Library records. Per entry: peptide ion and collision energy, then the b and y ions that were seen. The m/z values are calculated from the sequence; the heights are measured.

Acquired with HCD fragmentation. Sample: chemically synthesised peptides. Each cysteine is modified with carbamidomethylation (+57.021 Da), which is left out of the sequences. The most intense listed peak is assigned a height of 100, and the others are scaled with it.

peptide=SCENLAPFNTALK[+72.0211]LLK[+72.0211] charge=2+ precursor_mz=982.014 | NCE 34
219.134, 100 [y1] | 332.218, 87 [y2] | 445.302, 20 [y3] | 645.418, 10 [y4] | 758.502, 3 [y5] | 872.951, 34 [b15++]
1288.751, 4 [y10]

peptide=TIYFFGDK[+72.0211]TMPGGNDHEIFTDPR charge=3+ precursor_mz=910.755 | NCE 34
175.119, 17 [y1] | 215.139, 19 [b2] | 272.172, 100 [y2] | 378.202, 8 [b3] | 387.199, 8 [y3] | 525.271, 1 [b4]
635.315, 2 [y5] | 672.339, 1 [b5] | 727.837, 3 [y13++] | 744.347, 1 [b13++] | 793.357, 1 [y14++] | 877.441, 1 [y7]
1014.500, 3 [y8] | 1103.497, 1 [y19++] | 1129.527, 1 [y9] | 1300.592, 1 [y11] | 1357.613, 1 [y12] | 1454.666, 9 [y13]
1686.754, 1 [y15]

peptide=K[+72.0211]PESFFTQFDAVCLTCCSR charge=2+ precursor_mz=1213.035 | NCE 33
175.119, 33 [y1] | 262.151, 9 [y2] | 298.176, 72 [b2] | 427.219, 100 [b3] | 514.251, 21 [b4] | 661.319, 14 [b5]
808.388, 15 [b6]

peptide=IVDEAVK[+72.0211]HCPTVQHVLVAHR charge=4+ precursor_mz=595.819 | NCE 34
175.119, 63 [y1] | 213.160, 34 [b2] | 312.178, 8 [y2] | 328.187, 8 [b3] | 383.215, 15 [y3] | 416.251, 25 [y7++]
480.280, 4 [y8++] | 482.283, 29 [y4] | 562.774, 5 [b9++] | 595.367, 100 [y5] | 628.865, 22 [y11++] | 661.824, 41 [b11++]
694.436, 54 [y6] | 831.495, 49 [y7] | 959.553, 24 [y8] | 1159.669, 5 [y10] | 1256.722, 37 [y11] | 1322.641, 19 [b11]

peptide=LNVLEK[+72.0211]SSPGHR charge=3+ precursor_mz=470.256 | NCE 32
156.593, 1 [y2++] | 175.119, 23 [y1] | 228.134, 90 [b2] | 233.630, 26 [y4++] | 277.146, 8 [y5++] | 320.662, 3 [y6++]
327.203, 36 [b3] | 369.199, 12 [y3] | 385.226, 2 [b6++] | 420.720, 28 [y7++] | 440.287, 5 [b4] | 466.252, 100 [y4]
485.241, 23 [y8++] | 541.783, 44 [y9++] | 549.295, 1 [b10++] | 553.284, 42 [y5] | 569.329, 7 [b5] | 591.317, 29 [y10++]
640.316, 76 [y6] | 648.339, 16 [y11++] | 769.445, 1 [b6] | 840.432, 32 [y7] | 856.477, 1 [b7] | 969.475, 33 [y8]
1082.559, 15 [y9]